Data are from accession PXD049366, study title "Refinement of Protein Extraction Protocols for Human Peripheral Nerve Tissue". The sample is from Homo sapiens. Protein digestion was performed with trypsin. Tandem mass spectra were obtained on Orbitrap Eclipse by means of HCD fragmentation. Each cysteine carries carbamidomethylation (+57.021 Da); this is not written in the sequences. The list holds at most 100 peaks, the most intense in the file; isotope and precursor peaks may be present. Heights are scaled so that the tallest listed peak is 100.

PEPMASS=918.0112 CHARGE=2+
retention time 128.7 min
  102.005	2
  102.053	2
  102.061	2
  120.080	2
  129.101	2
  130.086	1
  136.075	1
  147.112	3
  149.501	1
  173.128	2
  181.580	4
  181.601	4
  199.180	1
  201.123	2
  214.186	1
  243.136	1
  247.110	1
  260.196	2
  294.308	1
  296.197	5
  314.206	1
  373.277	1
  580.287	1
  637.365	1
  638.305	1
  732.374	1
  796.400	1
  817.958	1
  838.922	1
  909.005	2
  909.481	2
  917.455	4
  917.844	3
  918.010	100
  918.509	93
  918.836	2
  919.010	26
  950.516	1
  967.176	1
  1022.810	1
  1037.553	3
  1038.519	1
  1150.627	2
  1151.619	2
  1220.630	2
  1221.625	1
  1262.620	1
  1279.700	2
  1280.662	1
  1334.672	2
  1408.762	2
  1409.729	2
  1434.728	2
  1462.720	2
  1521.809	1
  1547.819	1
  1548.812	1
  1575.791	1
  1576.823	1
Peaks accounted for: [(918.010, "parent(2+)"), (918.509, "parent(2+) M+1"), (919.010, "parent(2+) M+2"), (296.197, "b3-H2O"), (1037.553, "y9"), (147.112, "y1"), (909.481, "parent-NH3(2+)"), (1150.627, "y10"), (173.128, "a2"), (260.196, "y2"), (1462.720, "b13"), (129.101, "y1-H2O"), (201.123, "b2"), (1279.700, "y11"), (1334.672, "b12"), (102.053, "imm(E)"), (1434.728, "a13"), (909.005, "parent-H2O(2+)"), (1220.630, "b11"), (950.516, "y8"), (1575.791, "b14"), (130.086, "y1-NH3"), (1547.819, "a14"), (1548.812, "a14 M+1"), (373.277, "y3"), (1221.625, "b11 M+1"), (1521.809, "y13"), (817.958, "y14(2+)"), (314.206, "b3")]
Proposed sequence: LSLLEELSLAENQLLK with a sodium ion in place of a proton (+21.982 Da); the site is not settled
Probability correct: 0.90
Other contenders: nothing close
Observed mass: 1834.008 Da